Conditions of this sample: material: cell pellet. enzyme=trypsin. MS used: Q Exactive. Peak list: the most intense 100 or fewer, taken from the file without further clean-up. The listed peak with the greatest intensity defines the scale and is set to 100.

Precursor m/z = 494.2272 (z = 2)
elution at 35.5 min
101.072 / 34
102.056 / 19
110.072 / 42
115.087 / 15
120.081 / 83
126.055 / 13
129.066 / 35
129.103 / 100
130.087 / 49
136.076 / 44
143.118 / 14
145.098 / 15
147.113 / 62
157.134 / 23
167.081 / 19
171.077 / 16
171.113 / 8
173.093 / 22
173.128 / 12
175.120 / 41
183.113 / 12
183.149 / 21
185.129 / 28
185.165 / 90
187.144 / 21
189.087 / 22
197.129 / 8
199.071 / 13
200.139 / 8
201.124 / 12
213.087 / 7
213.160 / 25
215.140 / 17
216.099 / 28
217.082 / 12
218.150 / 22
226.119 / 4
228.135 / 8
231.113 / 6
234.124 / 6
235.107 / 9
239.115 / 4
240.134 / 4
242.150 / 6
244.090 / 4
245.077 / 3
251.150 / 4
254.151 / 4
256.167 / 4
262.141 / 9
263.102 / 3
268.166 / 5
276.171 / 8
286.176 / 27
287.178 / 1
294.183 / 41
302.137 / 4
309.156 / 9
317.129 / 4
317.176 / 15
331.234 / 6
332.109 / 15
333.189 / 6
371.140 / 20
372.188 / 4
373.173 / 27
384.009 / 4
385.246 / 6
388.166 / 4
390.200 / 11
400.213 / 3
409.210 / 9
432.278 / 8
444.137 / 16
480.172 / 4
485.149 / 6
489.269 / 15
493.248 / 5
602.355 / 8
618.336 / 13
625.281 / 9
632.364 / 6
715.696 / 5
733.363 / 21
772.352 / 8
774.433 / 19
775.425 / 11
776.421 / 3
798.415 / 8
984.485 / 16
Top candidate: TNFSEDFK (confident, 99%)
Monoisotopic mass: 986.4345 Da
Precursor mass error: +5.4 ppm
Explained intensity: 30%
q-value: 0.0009
Protein match: Methyl-galactoside transport system permease (HMPREF9195_01201, A0AA87NM37)
Observed mass: 986.440 Da
Peak annotations: 102.056 [imm(E)]; 120.081 [imm(F)]; 129.103 [y1-H2O+]; 130.087 [y1-NH3+]; 147.113 [y1+]; 199.071 [b2-NH3+]; 216.099 [b2+]; 276.171 [y2-H2O+]; 294.183 [y2+]; 332.109 [internal SED]; 409.210 [y3+]; 625.281 [y5+]; 772.352 [y6+]
Likely co-fragmented peptide: VITALVQDK, 2+, precursor 493.80. Ions: 213.160 [b2+]; 262.141 [y2+]; 385.246 [b4+]; 390.200 [y3+]; 489.269 [y4+]; 602.355 [y5+]; 774.433 [y7+]